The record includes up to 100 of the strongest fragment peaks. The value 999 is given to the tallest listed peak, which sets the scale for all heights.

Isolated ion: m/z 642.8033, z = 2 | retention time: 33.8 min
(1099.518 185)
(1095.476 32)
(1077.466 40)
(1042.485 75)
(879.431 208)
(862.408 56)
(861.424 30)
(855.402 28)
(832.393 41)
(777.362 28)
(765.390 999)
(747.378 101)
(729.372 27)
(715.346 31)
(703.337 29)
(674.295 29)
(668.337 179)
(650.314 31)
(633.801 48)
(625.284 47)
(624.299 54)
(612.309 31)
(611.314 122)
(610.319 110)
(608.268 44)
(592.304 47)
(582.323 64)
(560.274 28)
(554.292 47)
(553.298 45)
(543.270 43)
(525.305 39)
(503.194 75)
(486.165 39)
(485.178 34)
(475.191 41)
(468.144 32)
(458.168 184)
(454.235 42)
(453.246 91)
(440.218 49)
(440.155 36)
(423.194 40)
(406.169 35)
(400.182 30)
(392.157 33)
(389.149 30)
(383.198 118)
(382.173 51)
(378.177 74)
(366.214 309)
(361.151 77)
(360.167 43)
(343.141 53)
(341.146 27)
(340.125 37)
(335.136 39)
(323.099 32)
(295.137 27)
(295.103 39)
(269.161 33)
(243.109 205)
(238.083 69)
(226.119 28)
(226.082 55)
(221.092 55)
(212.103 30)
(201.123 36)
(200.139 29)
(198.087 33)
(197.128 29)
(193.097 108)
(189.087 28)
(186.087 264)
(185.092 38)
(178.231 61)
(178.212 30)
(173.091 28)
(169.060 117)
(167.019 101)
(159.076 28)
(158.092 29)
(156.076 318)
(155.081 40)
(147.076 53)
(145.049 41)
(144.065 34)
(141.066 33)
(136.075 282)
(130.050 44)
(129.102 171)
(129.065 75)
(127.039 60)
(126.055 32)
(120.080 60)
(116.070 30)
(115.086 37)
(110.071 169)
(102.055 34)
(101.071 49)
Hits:
1. GQGYNPGGTSPLH - firm
Elemental formula: C55H81N17O19 | Error: +2.0 ppm | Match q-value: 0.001 | Precursor neutral mass: 1283.592 Da | Stretches of unproven order: G1-Q2
Assigned peaks: 101.071 [Q immonium] | 110.071 [H immonium] | 136.075 [Y immonium] | 141.066 [internal-GT-H2O] | 155.081 [internal-PG] | 156.076 [y1] | 158.092 [a2] | 159.076 [internal-GT] | 169.060 [b2-NH3] | 185.092 [internal-SP] | 186.087 [b2] | 189.087 [internal-TS] | 193.097 [internal-GY-CO] | 212.103 [internal-NP] | 221.092 [internal-GY] | 226.082 [b3-NH3] | 243.109 [b3] | 269.161 [y2] | 335.136 [internal-GYN] | 366.214 [y3] | 378.177 [a4] | 383.198 [y8^2] | 389.149 [b4-NH3] | 400.182 [internal-PGGTS] | 406.169 [b4] | 440.218 [y9^2] | 453.246 [y4] | 503.194 [b5-NH3] | 554.292 [y5] | 611.314 [y6] | 633.801 [parent-H2O^2] | 668.337 [y7] | 674.295 [b7] | 747.378 [y8-H2O] | 765.390 [y8] | 861.424 [y9-H2O] | 862.408 [y9-NH3] | 879.431 [y9] | 1042.485 [y10] | 1099.518 [y11]

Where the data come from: Organisms in this study: Hordeum vulgare subsp. vulgare and Komagataella phaffii. The study characterises the cleavage specificity of recombinant barley endoprotease B, secreted by Komagataella phaffii, in four brewing matrices (raw barley, malt, wort and beer). Matrix extracts were incubated in triplicate with the enzyme or with water as a reference. Released peptides were analysed by peptidomics to derive cleavage motifs and gluten peptide hydrolysis. The workflow contained no protease digestion step. Peptides were fragmented with HCD and the spectra were recorded on Orbitrap Fusion Lumos.